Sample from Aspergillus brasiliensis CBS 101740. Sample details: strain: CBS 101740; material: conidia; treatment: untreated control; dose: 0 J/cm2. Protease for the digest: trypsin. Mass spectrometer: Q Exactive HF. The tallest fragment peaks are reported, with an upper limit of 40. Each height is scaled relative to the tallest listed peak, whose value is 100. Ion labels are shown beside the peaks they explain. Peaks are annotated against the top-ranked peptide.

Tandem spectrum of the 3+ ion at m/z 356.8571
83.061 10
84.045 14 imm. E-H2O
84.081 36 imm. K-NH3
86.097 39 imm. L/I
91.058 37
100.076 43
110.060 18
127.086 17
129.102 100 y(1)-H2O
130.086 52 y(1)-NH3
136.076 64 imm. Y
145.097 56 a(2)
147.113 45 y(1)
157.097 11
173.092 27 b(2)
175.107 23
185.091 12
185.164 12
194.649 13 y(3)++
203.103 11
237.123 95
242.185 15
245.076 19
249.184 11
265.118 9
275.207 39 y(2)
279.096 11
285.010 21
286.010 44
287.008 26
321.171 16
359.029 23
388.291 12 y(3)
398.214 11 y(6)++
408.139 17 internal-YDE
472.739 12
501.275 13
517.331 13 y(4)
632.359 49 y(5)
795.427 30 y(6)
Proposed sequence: ATTYDEIKK, 0.99
PTMs: none
Formula: C47H77N11O17
Calculated mass: 1067.5499 Da
Mass error: -0.4 ppm
Bonds covered: 7 of 8
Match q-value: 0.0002